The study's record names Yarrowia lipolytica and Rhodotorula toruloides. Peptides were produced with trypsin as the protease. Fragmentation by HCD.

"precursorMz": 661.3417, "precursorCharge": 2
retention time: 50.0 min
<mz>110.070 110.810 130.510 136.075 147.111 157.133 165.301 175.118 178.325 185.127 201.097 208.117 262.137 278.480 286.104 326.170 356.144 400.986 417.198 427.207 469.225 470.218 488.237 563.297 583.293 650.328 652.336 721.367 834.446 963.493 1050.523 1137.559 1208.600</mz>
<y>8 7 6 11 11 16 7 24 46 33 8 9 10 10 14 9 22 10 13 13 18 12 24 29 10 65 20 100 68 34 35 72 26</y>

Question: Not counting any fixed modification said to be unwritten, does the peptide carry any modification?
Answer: No.

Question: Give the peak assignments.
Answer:
- 157.133: a2
- 175.118: y1
- 185.127: b2
- 417.198: internal-SSEL
- 488.237: b5
- 563.297: y5
- 650.328: y6
- 652.336: p-H2O++
- 721.367: y7
- 834.446: y8
- 963.493: y9
- 1050.523: y10
- 1137.559: y11
- 1208.600: y12

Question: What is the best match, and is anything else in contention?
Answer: IASSELASGSLMR
Certainty: 99%
Not ruled out: none in contention

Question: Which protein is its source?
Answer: BY PROTMAP: gi|342321625|gb|EGU13558.1| Actin binding protein [Rhodotorula glutinis ATCC 204091] (FGENESH: predicted gene_8.66, A0A0K3CIP5, Rhodotorula toruloides), residues 363 to 375; it is shared, with other genes numbering 2.

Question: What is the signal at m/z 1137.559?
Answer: The ion y11 gives the peak at m/z 1137.559; it corresponds to the last 11 residues (SSELASGSLMR), charge 1+.

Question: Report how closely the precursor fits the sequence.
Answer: With a calculated m/z of 661.3427, the error comes to -1.4 ppm.

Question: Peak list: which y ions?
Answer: y1, y5, y6, y7, y8, y9, y10, y11 and y12.